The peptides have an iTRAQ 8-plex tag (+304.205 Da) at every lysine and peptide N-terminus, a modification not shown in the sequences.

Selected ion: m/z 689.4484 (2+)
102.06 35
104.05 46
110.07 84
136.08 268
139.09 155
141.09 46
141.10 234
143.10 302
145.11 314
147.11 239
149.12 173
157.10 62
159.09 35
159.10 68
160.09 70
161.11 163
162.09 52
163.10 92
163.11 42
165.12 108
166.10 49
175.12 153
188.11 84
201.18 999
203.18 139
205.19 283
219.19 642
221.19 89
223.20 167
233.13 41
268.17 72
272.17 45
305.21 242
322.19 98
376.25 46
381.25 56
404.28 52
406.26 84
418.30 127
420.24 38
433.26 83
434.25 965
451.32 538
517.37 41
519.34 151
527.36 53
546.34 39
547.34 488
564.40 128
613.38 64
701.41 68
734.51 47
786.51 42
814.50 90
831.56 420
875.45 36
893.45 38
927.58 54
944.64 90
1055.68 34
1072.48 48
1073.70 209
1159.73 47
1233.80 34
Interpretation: ELPGLLK - 0.95
Modified residues: only the fixed ones
Formula: C50[13C]14H112N14[15N]2O16
Theoretical neutral mass: 1376.8853 Da
Error: -2.2 ppm
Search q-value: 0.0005
Measured neutral mass: 1376.882 Da
Peak identities: 451.32 y1, 564.40 y2, 734.51 y4, 831.56 y5, 944.64 y6, 434.25 b1, 547.34 b2, 701.41 b4, 814.50 b5, 927.58 b6, 406.26 a1, 519.34 a2, 786.51 a5, 268.17 internal LPG, 381.25 internal LPGL, 102.06 imm. E, 305.21 cleaved tag

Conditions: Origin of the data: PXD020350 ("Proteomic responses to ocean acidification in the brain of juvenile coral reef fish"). Sample from Acanthochromis polyacanthus. Conditions of this sample: material: whole brain; time: juvenile, 5 weeks old; extract: protein, tryptic peptides, SCX fractionated; mixed channels: control and elevated CO2 (short-term, long-term, inter-generational) for sensitive and tolerant parental phenotypes. Enzyme used for proteolysis: trypsin. Data acquired on Q Exactive HF.